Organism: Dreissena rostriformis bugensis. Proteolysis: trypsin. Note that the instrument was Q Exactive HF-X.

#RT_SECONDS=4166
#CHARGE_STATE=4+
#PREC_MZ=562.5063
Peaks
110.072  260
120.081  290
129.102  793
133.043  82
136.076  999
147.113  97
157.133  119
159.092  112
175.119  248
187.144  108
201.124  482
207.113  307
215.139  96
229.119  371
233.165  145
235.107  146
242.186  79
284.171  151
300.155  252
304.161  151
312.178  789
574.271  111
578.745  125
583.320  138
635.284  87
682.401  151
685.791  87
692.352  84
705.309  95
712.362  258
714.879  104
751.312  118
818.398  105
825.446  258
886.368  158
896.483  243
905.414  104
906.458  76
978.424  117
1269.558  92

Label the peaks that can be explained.
110.07 [immonium H], 120.08 [immonium F], 133.04 [immonium C(cam)], 136.08 [immonium Y], 175.12 [y1], 207.11 [a2], 235.11 [b2], 242.19 [LK internal], 312.18 [y2], 574.27 [y4], 705.31 [y5], 818.40 [y6], 886.37 [y14^2], 978.42 [y7], 1269.56 [y10]

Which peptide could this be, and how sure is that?
YALKPMNC[Carbamidomethyl]PGHC[Carbamidomethyl]LMFDHR, 99%

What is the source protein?
threonine--tRNA ligase (DPMN_048285, A0A9D4DAY6, Dreissena polymorpha), residues 380 to 397.

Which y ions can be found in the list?
y1, y2, y4, y5, y6, y7, y10 and y14.

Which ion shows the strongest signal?
m/z 136.076 corresponds to immonium Y, i.e. the immonium ion of tyrosine.

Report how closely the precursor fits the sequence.
Expected m/z 562.5074; deviation -2.0 ppm.